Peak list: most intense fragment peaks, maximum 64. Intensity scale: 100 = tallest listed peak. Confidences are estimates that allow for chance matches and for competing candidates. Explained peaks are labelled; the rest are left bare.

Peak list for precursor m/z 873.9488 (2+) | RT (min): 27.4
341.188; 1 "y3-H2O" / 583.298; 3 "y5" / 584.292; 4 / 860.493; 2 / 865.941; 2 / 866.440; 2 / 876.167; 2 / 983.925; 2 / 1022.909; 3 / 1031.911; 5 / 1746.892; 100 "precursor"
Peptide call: RPYYSIVVADSHSPR
Estimated confidence: possible, 60%

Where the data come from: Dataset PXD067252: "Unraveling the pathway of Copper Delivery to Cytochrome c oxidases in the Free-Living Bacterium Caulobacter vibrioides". Sample origin: Caulobacter vibrioides NA1000. Experimental condition: strain: NA1000; material: whole cells. The proteins were cleaved with trypsin. Note that the instrument was timsTOF Pro.